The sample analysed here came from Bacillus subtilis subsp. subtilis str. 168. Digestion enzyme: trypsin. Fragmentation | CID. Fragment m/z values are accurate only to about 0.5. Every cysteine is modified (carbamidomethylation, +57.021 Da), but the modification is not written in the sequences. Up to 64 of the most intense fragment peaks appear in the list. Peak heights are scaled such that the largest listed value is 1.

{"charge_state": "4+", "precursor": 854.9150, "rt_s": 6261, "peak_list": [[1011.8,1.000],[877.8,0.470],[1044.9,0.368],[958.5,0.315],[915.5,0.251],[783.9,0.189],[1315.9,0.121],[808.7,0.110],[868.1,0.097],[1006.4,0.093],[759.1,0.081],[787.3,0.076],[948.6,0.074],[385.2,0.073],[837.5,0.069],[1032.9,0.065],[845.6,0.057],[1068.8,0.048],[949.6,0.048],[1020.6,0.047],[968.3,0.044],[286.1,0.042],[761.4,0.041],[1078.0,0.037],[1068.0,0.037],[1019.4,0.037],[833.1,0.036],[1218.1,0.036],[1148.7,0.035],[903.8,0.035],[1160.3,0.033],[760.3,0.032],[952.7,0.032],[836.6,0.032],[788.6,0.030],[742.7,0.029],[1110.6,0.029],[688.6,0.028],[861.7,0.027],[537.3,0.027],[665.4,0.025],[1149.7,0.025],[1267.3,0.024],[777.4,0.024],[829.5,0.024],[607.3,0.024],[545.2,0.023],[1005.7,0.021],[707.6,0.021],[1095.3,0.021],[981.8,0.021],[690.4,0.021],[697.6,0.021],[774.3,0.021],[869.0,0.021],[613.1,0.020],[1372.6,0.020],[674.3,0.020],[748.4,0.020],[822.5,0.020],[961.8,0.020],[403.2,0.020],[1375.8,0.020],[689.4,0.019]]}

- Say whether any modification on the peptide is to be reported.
  No modifications to list.

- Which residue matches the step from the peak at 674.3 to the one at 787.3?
  The peaks are 113.0 apart, matching leucine or isoleucine (L/I) with residue mass 113.1.

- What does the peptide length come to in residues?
  Number of residues: 30.

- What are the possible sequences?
  1) GEVVCELPVDALAEEAPVYHKPSQEPAYYR - confident

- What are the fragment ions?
  y26+++ 1011.8
y23+++ 877.8
y27+++ 1044.9
y25+++ 958.5
y24+++ 915.5
y23++ 1315.9
y14++ 868.1
b7 787.3
b4 385.2
b3 286.1
y18++ 1068.0
y9 1110.6
y22++ 1267.3
b5 545.2
b6 674.3
y11 1375.8